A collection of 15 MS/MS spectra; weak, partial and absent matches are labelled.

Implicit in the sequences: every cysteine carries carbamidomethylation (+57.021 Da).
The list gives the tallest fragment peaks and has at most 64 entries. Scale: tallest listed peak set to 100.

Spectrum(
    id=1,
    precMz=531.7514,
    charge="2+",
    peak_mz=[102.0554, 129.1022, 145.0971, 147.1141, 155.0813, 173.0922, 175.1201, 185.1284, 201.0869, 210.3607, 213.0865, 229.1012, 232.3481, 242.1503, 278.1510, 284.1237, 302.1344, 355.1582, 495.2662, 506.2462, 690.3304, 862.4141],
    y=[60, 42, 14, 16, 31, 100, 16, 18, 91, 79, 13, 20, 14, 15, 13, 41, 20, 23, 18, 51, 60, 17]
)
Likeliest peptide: AETAPSPMMK
Assignment confidence: 99%
Molecular formula: C44H75N11O15S2; Taxon: Cupriavidus necator
Marked peaks: 102.0554 (immonium E), 129.1022 (y1-H2O), 147.1141 (y1), 173.0922 (a2), 201.0869 (b2), 229.1012 (int PM), 278.1510 (y2), 284.1237 (b3-H2O), 302.1344 (b3), 355.1582 (b4-H2O), 506.2462 (y4), 690.3304 (y6), 862.4141 (y8)

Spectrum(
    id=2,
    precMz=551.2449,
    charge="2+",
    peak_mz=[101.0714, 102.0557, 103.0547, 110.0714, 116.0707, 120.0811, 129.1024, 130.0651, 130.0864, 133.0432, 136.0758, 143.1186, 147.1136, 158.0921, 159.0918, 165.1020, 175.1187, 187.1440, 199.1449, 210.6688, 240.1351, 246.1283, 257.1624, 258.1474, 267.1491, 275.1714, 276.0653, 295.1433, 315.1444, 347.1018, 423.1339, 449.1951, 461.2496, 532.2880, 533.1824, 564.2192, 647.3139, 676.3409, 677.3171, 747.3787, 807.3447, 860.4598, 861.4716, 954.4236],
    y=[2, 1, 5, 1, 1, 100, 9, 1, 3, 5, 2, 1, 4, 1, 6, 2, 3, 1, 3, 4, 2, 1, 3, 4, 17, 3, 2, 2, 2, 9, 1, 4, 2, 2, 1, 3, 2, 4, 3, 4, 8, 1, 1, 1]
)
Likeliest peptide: FFCDAWQK
Assignment confidence: 99%
Molecular formula: C52H68N12O13S; Taxon: Cupriavidus necator
Marked peaks: 101.0714 (immonium Q), 120.0811 (immonium F), 129.1024 (y1-H2O), 130.0864 (y1-NH3), 133.0432 (immonium C(cam)), 147.1136 (y1), 159.0918 (immonium W), 257.1624 (y2-H2O), 258.1474 (y2-NH3), 267.1491 (a2), 275.1714 (y2), 276.0653 (int CD), 295.1433 (b2), 315.1444 (int WQ), 347.1018 (int CDA), 423.1339 (int FCD), 461.2496 (y3), 532.2880 (y4), 533.1824 (int CDAW), 647.3139 (y5), 807.3447 (y6)

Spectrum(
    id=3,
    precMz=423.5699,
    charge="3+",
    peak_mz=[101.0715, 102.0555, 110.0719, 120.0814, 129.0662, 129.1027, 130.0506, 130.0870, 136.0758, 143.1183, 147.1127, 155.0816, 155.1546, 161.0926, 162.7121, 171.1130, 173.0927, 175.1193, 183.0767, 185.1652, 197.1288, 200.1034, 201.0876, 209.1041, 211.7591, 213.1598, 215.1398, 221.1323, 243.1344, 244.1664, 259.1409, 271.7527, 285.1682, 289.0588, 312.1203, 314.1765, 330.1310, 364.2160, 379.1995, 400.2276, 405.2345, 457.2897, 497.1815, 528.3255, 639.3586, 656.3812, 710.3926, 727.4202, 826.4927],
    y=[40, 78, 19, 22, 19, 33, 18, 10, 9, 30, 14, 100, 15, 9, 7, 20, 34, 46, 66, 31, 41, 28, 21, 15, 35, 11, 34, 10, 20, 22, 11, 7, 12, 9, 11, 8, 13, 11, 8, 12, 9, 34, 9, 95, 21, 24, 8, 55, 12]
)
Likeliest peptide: EAEIVAQAGRPK
Assignment confidence: 99%
Molecular formula: C54H93N17O18; Taxon: Cupriavidus necator
Marked peaks: 101.0715 (immonium Q), 102.0555 (a1), 129.0662 (int AG), 129.1027 (y1-H2O), 130.0870 (y1-NH3), 143.1183 (int VA-CO), 147.1127 (y1), 171.1130 (int VA), 173.0927 (a2), 183.0767 (b2-H2O), 185.1652 (int IV-CO), 200.1034 (int AQ), 201.0876 (b2), 213.1598 (int IV), 215.1398 (int EI-CO), 243.1344 (int EI), 244.1664 (y2), 285.1682 (int AGR), 312.1203 (b3-H2O), 330.1310 (b3), 364.2160 (y7(2+)), 405.2345 (y8-NH3(2+)), 457.2897 (y4), 528.3255 (y5), 639.3586 (y6-NH3), 656.3812 (y6), 710.3926 (y7-NH3), 727.4202 (y7), 826.4927 (y8)

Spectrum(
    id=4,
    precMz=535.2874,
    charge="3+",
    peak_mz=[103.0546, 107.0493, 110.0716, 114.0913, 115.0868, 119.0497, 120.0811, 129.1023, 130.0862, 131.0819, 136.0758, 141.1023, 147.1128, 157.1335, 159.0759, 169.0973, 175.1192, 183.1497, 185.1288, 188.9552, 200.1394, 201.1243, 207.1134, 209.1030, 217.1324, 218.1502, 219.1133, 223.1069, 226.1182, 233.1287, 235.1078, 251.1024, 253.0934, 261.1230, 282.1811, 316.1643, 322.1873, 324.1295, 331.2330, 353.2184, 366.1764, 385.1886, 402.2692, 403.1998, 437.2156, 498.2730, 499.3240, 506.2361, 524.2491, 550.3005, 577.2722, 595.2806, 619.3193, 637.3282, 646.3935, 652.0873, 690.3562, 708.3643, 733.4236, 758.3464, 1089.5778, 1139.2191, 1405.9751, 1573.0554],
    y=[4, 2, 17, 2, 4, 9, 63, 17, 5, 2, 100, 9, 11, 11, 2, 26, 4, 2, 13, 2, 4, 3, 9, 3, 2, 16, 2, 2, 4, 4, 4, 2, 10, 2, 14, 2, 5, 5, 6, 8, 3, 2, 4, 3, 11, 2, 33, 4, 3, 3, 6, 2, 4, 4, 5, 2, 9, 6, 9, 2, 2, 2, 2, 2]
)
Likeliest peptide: IAHDISAYSFPALAK
Assignment confidence: 99%
Molecular formula: C75H114N18O21; Taxon: Cupriavidus necator
Marked peaks: 110.0716 (immonium H), 120.0811 (immonium F), 129.1023 (y1-H2O), 130.0862 (y1-NH3), 131.0819 (int SA-CO), 136.0758 (immonium Y), 141.1023 (int PA-CO), 147.1128 (y1), 157.1335 (a2), 159.0759 (int SA), 169.0973 (int PA), 185.1288 (b2), 200.1394 (y2-H2O), 201.1243 (y2-NH3), 207.1134 (int AY-CO), 209.1030 (int AH), 218.1502 (y2), 219.1133 (b4(2+)), 223.1069 (int YS-CO), 235.1078 (int AY), 251.1024 (int YS), 253.0934 (int HD), 282.1811 (int PAL), 316.1643 (int FPA), 322.1873 (b3), 324.1295 (int AHD), 331.2330 (y3), 353.2184 (int PALA), 366.1764 (int HDI), 402.2692 (y4), 403.1998 (int SFPA), 437.2156 (b4), 499.3240 (y5), 550.3005 (b5), 619.3193 (b6-H2O), 637.3282 (b6), 646.3935 (y6), 690.3562 (b7-H2O), 708.3643 (b7), 733.4236 (y7)

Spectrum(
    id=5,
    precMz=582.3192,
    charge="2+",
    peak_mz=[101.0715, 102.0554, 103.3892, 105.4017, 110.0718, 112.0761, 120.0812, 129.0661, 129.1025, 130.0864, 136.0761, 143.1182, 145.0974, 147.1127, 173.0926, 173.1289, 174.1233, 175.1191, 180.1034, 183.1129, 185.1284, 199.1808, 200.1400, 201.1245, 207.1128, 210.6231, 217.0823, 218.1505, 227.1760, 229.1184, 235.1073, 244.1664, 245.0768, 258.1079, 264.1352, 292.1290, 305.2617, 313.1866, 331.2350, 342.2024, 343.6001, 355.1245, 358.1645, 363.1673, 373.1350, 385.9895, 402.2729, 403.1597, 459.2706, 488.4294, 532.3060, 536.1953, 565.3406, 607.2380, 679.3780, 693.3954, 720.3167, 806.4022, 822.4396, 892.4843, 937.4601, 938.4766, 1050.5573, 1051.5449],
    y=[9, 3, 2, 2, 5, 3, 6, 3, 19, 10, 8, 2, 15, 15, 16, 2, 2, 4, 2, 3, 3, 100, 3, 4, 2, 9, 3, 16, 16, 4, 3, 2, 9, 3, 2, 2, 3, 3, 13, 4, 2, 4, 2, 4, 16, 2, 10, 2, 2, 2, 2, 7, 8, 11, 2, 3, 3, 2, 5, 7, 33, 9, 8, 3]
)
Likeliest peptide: IIDEQYALAK
Assignment confidence: 99%
Molecular formula: C53H86N12O17; Taxon: Cupriavidus necator
Marked peaks: 101.0715 (immonium Q), 102.0554 (immonium E), 129.1025 (y1-H2O), 130.0864 (y1-NH3), 136.0761 (immonium Y), 147.1127 (y1), 185.1284 (int AL), 199.1808 (a2), 200.1400 (y2-H2O), 201.1245 (y2-NH3), 207.1128 (int YA-CO), 217.0823 (int DE-CO), 218.1505 (y2), 227.1760 (b2), 229.1184 (int ID), 235.1073 (int YA), 245.0768 (int DE), 258.1079 (int EQ), 264.1352 (int QY-CO), 292.1290 (int QY), 331.2350 (y3), 342.2024 (b3), 355.1245 (int DEQ-H2O), 358.1645 (int IDE), 363.1673 (int QYA), 373.1350 (int DEQ), 402.2729 (y4), 565.3406 (y5), 693.3954 (y6), 822.4396 (y7), 937.4601 (y8), 1050.5573 (y9)

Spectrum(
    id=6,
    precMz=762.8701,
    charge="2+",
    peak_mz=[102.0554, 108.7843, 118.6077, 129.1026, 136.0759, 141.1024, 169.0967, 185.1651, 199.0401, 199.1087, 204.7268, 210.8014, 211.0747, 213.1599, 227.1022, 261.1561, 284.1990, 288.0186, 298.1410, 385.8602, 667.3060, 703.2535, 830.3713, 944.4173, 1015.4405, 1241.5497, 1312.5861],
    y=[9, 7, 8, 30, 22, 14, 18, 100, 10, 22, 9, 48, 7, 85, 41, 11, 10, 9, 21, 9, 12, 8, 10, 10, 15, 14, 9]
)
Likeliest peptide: IVAPEANYDYQNK
Assignment confidence: 99%
Molecular formula: C68H101N17O23; Taxon: Cupriavidus necator
Marked peaks: 102.0554 (immonium E), 129.1026 (y1-H2O), 136.0759 (immonium Y), 141.1024 (int AP-CO), 169.0967 (int AP), 185.1651 (a2), 199.1087 (int PE-CO), 213.1599 (b2), 227.1022 (int PE), 261.1561 (y2), 284.1990 (b3), 298.1410 (int APE), 667.3060 (y5), 830.3713 (y6), 944.4173 (y7), 1015.4405 (y8), 1241.5497 (y10), 1312.5861 (y11)

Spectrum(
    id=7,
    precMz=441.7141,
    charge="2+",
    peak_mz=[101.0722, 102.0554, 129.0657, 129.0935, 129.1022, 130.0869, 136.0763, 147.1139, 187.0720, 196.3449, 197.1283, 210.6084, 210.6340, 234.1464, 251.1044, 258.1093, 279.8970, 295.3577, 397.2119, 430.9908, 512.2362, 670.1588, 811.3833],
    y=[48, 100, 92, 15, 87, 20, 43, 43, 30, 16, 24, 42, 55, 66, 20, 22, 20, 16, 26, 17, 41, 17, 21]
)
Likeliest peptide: AGEIDYSK
Assignment confidence: 99%
Molecular formula: C38H59N9O15; Taxon: Cupriavidus necator
Marked peaks: 101.0722 (a2), 102.0554 (immonium E), 129.0657 (b2), 129.1022 (y1-H2O), 130.0869 (y1-NH3), 136.0763 (immonium Y), 147.1139 (y1), 187.0720 (int GE), 234.1464 (y2), 251.1044 (int YS), 258.1093 (b3), 397.2119 (y3), 512.2362 (y4), 811.3833 (y7)

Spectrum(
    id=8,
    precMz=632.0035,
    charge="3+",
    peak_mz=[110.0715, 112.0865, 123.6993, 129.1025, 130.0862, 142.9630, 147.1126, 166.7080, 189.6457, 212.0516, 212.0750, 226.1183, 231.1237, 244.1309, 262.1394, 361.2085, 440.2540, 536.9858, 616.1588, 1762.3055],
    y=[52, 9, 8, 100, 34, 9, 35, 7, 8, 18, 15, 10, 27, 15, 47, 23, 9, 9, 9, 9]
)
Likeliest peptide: KHARPNPM(+15.99)LGTTGGVVDK
Assignment confidence: 60%
Marked peaks: 110.0715 (immonium H), 112.0865 (immonium R-NH3), 129.1025 (y1-H2O), 130.0862 (y1-NH3), 147.1126 (y1), 244.1309 (y2-H2O), 262.1394 (y2), 361.2085 (y3)

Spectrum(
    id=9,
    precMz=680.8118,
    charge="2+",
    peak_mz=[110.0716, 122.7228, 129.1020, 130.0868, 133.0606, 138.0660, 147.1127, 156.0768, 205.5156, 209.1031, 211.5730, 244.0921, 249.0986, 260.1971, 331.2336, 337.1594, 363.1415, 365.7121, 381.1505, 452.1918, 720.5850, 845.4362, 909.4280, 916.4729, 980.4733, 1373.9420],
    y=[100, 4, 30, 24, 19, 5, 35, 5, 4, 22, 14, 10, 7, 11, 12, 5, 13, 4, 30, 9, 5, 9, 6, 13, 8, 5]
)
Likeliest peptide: DQHATSM(+15.99)QDALK
Assignment confidence: 99%
Molecular formula: C54H89N17O22S
Marked peaks: 110.0716 (immonium H), 129.1020 (y1-H2O), 130.0868 (y1-NH3), 147.1127 (y1), 209.1031 (int HA), 244.0921 (b2), 260.1971 (y2), 331.2336 (y3), 337.1594 (int QHA), 363.1415 (b3-H2O), 381.1505 (b3), 452.1918 (b4), 845.4362 (y8-CH4SO), 909.4280 (y8), 916.4729 (y9-CH4SO), 980.4733 (y9)

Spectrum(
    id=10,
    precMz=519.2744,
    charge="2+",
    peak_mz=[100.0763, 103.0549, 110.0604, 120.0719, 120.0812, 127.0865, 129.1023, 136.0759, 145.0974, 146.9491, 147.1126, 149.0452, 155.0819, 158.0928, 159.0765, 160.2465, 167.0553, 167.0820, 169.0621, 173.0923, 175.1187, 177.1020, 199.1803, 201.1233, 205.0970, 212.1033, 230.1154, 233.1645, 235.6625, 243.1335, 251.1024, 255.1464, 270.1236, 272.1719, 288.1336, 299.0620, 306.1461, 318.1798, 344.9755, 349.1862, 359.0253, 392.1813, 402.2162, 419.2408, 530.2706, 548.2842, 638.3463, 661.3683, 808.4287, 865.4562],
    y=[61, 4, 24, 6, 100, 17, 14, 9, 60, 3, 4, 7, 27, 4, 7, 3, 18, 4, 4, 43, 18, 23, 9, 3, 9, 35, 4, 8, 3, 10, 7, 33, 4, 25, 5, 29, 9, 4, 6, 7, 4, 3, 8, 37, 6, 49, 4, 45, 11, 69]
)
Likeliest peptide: ATGFLEFPR
Assignment confidence: 99%
Molecular formula: C49H72N12O13; Taxon: Cupriavidus necator
Marked peaks: 120.0812 (immonium F), 145.0974 (a2), 155.0819 (b2-H2O), 158.0928 (y1-NH3), 159.0765 (int TG), 173.0923 (b2), 175.1187 (y1), 177.1020 (int GF-CO), 205.0970 (int GF), 212.1033 (b3-H2O), 230.1154 (b3), 243.1335 (int LE), 255.1464 (y2-NH3), 272.1719 (y2), 288.1336 (int TGF-H2O), 306.1461 (int TGF), 318.1798 (int GFL), 402.2162 (y3-NH3), 419.2408 (y3), 530.2706 (y4-H2O), 548.2842 (y4), 661.3683 (y5), 808.4287 (y6), 865.4562 (y7)

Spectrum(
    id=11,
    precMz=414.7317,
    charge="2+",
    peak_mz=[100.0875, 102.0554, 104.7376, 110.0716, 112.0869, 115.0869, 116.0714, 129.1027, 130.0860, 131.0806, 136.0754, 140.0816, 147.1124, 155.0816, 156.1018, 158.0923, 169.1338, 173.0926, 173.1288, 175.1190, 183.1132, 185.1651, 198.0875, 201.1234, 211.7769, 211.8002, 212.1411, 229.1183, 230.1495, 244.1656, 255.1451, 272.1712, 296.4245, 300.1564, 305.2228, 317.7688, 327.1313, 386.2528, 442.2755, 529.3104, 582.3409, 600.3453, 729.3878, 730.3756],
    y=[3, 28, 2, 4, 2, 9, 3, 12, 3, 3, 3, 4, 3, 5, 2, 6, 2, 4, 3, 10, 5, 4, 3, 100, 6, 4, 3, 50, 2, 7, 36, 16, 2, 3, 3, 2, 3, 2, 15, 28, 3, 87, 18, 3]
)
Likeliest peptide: VEASGLPR
Assignment confidence: 99%
Molecular formula: C35H61N11O12; Taxon: Cupriavidus necator
Marked peaks: 102.0554 (immonium E), 112.0869 (immonium R-NH3), 158.0923 (y1-NH3), 175.1190 (y1), 201.1234 (a2), 229.1183 (b2), 255.1451 (y2-NH3), 272.1712 (y2), 300.1564 (b3), 442.2755 (y4), 529.3104 (y5), 582.3409 (y6-H2O), 600.3453 (y6), 729.3878 (y7)

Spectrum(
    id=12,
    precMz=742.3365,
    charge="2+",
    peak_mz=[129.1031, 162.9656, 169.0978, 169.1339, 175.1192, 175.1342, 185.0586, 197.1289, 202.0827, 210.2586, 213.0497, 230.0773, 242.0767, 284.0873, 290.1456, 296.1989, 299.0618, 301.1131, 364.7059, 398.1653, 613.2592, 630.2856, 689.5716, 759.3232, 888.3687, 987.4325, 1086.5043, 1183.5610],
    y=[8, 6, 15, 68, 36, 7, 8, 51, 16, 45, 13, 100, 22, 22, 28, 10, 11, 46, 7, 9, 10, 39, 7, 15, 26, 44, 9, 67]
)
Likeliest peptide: NDAPVVEEPQDDR
Assignment confidence: 99%
Molecular formula: C60H94N18O26; Taxon: Cupriavidus necator
Marked peaks: 169.0978 (int AP), 169.1339 (int PV-CO), 175.1192 (y1), 197.1289 (int PV), 202.0827 (a2), 213.0497 (b2-NH3), 230.0773 (b2), 284.0873 (b3-NH3), 290.1456 (y2), 296.1989 (int PVV), 301.1131 (b3), 398.1653 (b4), 613.2592 (y5-NH3), 630.2856 (y5), 759.3232 (y6), 888.3687 (y7), 987.4325 (y8), 1086.5043 (y9), 1183.5610 (y10)

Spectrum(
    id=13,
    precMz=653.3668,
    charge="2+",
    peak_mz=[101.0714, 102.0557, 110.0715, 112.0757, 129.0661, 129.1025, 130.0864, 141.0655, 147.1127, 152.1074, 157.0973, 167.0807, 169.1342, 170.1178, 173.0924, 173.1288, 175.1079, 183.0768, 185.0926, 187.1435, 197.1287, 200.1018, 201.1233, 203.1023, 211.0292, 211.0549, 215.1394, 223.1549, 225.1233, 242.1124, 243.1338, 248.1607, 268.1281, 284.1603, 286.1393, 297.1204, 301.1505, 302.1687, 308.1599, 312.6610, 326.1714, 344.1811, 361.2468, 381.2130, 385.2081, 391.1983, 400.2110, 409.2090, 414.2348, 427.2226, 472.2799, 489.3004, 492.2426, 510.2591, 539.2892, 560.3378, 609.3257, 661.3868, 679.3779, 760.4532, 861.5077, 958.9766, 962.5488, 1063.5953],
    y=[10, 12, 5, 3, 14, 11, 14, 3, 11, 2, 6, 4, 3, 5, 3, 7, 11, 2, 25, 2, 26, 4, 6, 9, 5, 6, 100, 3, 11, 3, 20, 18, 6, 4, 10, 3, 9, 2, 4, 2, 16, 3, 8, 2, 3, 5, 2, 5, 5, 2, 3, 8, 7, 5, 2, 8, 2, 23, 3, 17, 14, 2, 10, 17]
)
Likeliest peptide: EITTTVTAQITK
Assignment confidence: 99%
Molecular formula: C56H100N14O21; Taxon: Cupriavidus necator
Marked peaks: 101.0714 (immonium Q), 102.0557 (a1), 129.1025 (y1-H2O), 130.0864 (y1-NH3), 147.1127 (y1), 173.0924 (int TA), 173.1288 (int TV-CO), 175.1079 (int TT-CO), 185.0926 (int TT-H2O), 200.1018 (int AQ), 201.1233 (int TV), 203.1023 (int TT), 215.1394 (a2), 225.1233 (b2-H2O), 243.1338 (b2), 248.1607 (y2), 284.1603 (int TTV-H2O), 301.1505 (int TAQ), 302.1687 (int TTV), 326.1714 (b3-H2O), 344.1811 (b3), 361.2468 (y3), 414.2348 (int TAQI), 427.2226 (b4-H2O), 472.2799 (y4-NH3), 489.3004 (y4), 560.3378 (y5), 661.3868 (y6), 760.4532 (y7), 861.5077 (y8), 962.5488 (y9), 1063.5953 (y10)

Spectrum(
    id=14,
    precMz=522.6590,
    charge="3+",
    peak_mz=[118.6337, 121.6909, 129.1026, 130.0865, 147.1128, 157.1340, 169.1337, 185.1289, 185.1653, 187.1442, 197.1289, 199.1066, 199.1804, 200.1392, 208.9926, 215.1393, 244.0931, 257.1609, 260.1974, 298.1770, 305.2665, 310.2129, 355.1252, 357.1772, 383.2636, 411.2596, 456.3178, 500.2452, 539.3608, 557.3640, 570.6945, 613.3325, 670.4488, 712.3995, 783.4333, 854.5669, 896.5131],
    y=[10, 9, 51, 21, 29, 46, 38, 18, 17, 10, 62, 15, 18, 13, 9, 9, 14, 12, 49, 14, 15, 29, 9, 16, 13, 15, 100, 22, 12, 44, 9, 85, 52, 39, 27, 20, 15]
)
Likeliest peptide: KQAGDLVALLTPVIK
Assignment confidence: 99%
Molecular formula: C72H128N18O20; Taxon: Cupriavidus necator
Marked peaks: 129.1026 (y1-H2O), 130.0865 (y1-NH3), 147.1128 (y1), 157.1340 (int AL-CO), 169.1337 (int PV-CO), 185.1289 (int AL), 187.1442 (int LT-CO), 197.1289 (int PV), 199.1066 (int TP), 215.1393 (int LT), 244.0931 (int AGD), 257.1609 (b2), 260.1974 (y2), 298.1770 (int TPV), 310.2129 (int PVI), 357.1772 (int AGDL), 383.2636 (y7-H2O(2+)), 411.2596 (int LTPV), 456.3178 (y4), 500.2452 (b5), 539.3608 (y5-H2O), 557.3640 (y5), 613.3325 (b6), 670.4488 (y6), 712.3995 (b7), 783.4333 (b8), 854.5669 (y8), 896.5131 (b9)

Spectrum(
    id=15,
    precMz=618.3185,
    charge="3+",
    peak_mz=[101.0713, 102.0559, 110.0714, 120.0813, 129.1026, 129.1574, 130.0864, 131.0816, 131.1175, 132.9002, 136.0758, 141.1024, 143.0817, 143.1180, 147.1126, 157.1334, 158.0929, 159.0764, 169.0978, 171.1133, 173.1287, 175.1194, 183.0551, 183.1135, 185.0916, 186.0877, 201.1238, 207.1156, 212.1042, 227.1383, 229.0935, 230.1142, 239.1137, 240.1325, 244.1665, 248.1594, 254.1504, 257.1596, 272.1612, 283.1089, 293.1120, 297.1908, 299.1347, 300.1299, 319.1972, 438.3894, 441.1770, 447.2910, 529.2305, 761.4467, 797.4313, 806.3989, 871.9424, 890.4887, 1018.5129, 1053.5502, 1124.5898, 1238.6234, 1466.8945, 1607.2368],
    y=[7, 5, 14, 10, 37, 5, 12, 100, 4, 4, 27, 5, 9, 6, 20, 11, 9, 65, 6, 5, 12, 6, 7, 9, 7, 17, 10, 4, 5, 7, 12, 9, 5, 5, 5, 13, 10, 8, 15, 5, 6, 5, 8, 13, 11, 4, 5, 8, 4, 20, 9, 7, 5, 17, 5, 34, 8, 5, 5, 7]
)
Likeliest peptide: SAISAANNAYESVQKATK
Assignment confidence: 99%
Molecular formula: C78H129N23O29; Taxon: Cupriavidus necator
Marked peaks: 101.0713 (immonium Q), 102.0559 (immonium E), 129.1026 (y1-H2O), 130.0864 (y1-NH3), 131.0816 (a2), 136.0758 (immonium Y), 143.0817 (int AA), 147.1126 (y1), 158.0929 (int AN-CO), 159.0764 (b2), 173.1287 (int IS-CO), 183.1135 (int IS-H2O), 186.0877 (int AN), 201.1238 (int IS), 212.1042 (int SAA-H2O), 229.0935 (int NN), 230.1142 (int SAA), 244.1665 (a3), 248.1594 (y2), 254.1504 (b3-H2O), 257.1596 (int QK), 272.1612 (b3), 293.1120 (int YE), 300.1299 (int ANN), 319.1972 (y3), 447.2910 (y4), 761.4467 (y7), 890.4887 (y8), 1053.5502 (y9), 1124.5898 (y10), 1238.6234 (y11)

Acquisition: Origin (species): Cupriavidus necator H16. Proteolysis was carried out with trypsin. Instrument for these spectra: Q Exactive HF. The software merged each recognised isotope cluster into one peak at charge 1.